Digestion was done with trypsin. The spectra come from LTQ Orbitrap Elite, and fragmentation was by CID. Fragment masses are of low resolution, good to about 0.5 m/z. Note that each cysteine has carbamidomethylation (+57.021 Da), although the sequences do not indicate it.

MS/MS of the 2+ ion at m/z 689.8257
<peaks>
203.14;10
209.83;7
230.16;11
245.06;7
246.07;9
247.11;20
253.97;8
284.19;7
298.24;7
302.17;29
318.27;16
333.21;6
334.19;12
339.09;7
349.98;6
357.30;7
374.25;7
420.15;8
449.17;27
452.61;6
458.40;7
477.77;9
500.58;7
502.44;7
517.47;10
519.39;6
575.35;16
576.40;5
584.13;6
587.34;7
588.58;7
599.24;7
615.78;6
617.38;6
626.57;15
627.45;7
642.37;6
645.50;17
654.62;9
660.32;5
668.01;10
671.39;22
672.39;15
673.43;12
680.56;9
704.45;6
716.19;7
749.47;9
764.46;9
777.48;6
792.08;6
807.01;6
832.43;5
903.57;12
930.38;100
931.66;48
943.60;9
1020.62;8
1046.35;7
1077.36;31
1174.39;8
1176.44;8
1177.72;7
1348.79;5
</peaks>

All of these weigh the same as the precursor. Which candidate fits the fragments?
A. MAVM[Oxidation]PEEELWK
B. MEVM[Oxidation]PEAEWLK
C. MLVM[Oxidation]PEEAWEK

Which one? A, MAVM[Oxidation]PEEELWK. For the b and y ions, the match counts are 11 for A, 1 for B and 2 for C.

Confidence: confident, 99%
Identified fragments:
930.38 y7
1077.36 y8
302.17 b3
449.17 b4
575.35 y4
203.14 b2
1176.44 y9
284.19 b3-H2O
1046.35 b9
704.45 y5
333.21 y2
576.40 y4 isotope